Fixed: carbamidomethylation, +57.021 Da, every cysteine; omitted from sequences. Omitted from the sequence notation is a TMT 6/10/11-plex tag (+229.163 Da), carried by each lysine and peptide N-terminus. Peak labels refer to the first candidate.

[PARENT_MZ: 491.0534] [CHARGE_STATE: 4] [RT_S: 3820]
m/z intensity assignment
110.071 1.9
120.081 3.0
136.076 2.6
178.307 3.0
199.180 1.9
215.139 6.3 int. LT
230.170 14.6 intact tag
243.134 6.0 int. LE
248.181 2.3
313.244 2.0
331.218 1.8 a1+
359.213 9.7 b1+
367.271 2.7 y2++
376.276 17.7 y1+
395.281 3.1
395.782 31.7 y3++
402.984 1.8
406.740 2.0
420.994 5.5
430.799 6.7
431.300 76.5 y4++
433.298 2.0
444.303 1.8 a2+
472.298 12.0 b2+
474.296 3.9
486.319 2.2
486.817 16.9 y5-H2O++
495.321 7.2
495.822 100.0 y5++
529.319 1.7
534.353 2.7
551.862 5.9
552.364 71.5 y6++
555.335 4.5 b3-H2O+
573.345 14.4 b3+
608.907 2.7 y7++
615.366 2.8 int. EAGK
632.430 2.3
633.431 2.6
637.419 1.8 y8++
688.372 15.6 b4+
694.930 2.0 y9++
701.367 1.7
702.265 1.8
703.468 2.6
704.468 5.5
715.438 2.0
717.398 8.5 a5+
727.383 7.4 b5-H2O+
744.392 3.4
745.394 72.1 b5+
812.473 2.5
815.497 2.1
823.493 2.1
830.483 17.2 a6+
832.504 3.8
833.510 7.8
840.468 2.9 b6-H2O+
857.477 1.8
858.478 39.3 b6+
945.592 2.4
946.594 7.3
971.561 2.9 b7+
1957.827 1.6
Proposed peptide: ELTN(deam)GILEAGKK (0.99)
Modifications: deamidation on N4
Chemical formula: C79[13C]12H156N17[15N]3O26
Calculated monoisotopic mass: 1960.1813 Da
Mass error: +1.6 ppm
Share of listed intensity explained: 83%
Bonds covered: 11 of 11
Measured neutral mass: 1960.184 Da
Residues whose order the peaks leave open: none

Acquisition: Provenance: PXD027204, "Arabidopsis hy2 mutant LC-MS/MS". Sample organism: Arabidopsis thaliana. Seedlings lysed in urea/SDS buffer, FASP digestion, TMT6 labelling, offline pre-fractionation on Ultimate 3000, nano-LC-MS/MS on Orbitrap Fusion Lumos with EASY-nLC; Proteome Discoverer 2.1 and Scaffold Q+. Sample details: strain: Col-4; material: seedlings; genotype: wild type; medium: half-strength Murashige and Skoog, 1% sucrose, agar; fraction: 5. Protease used: trypsin. The fragmentation method was HCD, and the measurements were made on Orbitrap Fusion Lumos.